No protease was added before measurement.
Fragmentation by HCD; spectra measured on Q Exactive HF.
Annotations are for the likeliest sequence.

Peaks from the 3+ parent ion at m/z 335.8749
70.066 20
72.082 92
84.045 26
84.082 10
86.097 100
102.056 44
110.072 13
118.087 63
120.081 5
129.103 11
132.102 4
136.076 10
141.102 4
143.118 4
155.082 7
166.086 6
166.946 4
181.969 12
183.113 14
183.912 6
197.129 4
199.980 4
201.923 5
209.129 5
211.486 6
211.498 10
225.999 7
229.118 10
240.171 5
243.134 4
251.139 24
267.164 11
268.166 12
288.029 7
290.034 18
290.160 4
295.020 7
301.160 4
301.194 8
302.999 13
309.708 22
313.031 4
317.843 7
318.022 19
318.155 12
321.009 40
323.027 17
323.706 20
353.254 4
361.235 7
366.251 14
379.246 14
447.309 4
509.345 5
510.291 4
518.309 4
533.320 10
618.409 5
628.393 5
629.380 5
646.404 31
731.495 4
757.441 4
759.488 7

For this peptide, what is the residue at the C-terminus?
Valine, i.e. V.

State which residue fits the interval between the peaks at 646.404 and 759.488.
For a gap of 113.084, the match is leucine or isoleucine (L/I), with residue mass 113.084.

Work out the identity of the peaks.
118.087 [y1], 379.246 [b3], 533.320 [b5], 267.164 [b5++], 646.404 [b6], 323.706 [b6++], 759.488 [b7], 229.118 [y2-H2O], 361.235 [b3-H2O], 628.393 [b6-H2O], 629.380 [b6-NH3], 618.409 [a6], 731.495 [a7], 155.082 [internal PG], 243.134 [internal LE], 268.166 [internal PGL], 510.291 [internal PGLLE], 70.066 [imm. P], 72.082 [imm. V], 84.045 [imm. E-H2O], 84.082 [imm. K-NH3], 86.097 [imm. L/I], 102.056 [imm. E], 110.072 [imm. H]

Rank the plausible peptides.
1. KLHPGLLEV | 99%

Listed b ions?
b3, b5, b6 and b7.

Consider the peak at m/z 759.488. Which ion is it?
What appears at m/z 759.488 is b7, namely the first 7 residues (KLHPGLL), charge 1+.

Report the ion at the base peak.
For m/z 86.097, the assignment is imm. L/I: the immonium ion of leucine or isoleucine.